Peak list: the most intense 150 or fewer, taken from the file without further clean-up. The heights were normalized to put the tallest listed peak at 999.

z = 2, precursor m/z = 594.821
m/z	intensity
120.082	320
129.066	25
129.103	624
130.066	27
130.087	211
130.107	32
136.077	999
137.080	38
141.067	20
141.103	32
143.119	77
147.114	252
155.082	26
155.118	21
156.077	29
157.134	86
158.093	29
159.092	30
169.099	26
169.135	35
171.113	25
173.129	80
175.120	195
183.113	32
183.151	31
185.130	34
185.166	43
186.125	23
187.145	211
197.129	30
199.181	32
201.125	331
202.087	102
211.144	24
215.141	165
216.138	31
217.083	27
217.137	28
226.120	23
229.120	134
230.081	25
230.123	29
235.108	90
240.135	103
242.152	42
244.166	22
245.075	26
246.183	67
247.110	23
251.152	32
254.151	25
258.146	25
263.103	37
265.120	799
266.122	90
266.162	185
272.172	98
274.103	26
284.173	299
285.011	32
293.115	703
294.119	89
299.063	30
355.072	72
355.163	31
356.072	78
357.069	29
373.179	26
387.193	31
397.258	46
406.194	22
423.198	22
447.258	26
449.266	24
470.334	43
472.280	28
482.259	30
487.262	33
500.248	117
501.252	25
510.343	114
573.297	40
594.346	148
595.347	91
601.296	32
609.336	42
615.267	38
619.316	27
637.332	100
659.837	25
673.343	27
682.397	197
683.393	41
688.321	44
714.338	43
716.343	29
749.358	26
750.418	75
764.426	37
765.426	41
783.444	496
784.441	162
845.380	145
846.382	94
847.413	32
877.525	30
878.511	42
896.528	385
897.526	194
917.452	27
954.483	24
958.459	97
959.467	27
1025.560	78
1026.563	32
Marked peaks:
147.114,y1 +K
284.173,y2 +H
397.258,y3 +L
510.343,y4 +L
682.397,y6 +GD
783.444,y7 +T
896.528,y8 +I
1025.560,y9 +E
293.115,b2 +YE
406.194,b3 +I
129.103,y1-H2O
130.087,y1-NH3
266.162,y2-H2O
765.426,y7-H2O
878.511,y8-H2O
265.120,a2
187.145,internal-IT-CO
197.129,internal-IT-H2O
201.125,internal-DL-CO
215.141,internal-IT
229.120,internal-DL
251.152,internal-LH
274.103,internal-TGD
387.193,internal-ITGD
136.077,Imm-Y
130.107,y1-H2O iso1
137.080,Imm-Y iso1
230.123,internal-DL iso1
266.122,a2 iso1
294.119,b2 iso1
784.441,y7 iso1
897.526,y8 iso1
1026.563,y9 iso1
Candidate sequences: {"YEITGDLLHK": "firm"}
Modified residues: none
Formula: C54H85N13O17
Share of listed intensity explained: 64%
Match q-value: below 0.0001
Precursor neutral mass: 1187.627 Da
Residues the ladder does not order: G5-D6

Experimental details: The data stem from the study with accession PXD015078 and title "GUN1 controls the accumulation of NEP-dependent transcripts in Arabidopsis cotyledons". Origin (species): Arabidopsis thaliana. Sample details: strain: Col-0; genotype: wild type; material: seedlings (cotyledons); treatment: lincomycin; time: 6 days after sowing; extract: soluble protein fraction. The protease here was trypsin. Instrument | Q Exactive.